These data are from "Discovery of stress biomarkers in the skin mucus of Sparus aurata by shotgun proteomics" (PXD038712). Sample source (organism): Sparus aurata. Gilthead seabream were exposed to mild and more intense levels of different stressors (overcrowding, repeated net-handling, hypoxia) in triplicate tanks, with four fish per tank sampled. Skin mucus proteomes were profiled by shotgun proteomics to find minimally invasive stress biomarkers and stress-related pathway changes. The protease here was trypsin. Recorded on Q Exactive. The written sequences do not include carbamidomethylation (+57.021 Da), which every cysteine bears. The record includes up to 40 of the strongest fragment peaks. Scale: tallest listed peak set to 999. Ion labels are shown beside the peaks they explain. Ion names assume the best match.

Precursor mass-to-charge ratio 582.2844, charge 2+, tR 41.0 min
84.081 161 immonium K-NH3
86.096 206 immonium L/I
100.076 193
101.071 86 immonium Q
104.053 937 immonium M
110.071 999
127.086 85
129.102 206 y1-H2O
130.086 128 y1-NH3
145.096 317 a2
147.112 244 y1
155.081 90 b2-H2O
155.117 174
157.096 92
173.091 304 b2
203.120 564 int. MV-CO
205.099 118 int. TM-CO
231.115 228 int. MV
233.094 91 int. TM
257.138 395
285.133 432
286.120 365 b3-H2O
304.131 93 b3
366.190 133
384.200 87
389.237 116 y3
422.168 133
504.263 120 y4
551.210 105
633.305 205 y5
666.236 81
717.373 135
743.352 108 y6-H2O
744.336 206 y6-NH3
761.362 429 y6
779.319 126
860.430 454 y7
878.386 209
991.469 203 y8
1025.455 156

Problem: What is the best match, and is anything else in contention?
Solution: ATMVQEDLEK
Match confidence: confident
Probable co-eluting peptide: HFVLDECDK (2+), giving 285.133 b2; 384.200 b3; 422.168 y3; 551.210 y4; 666.236 y5; 779.319 y6; 878.386 y7; 1025.455 y8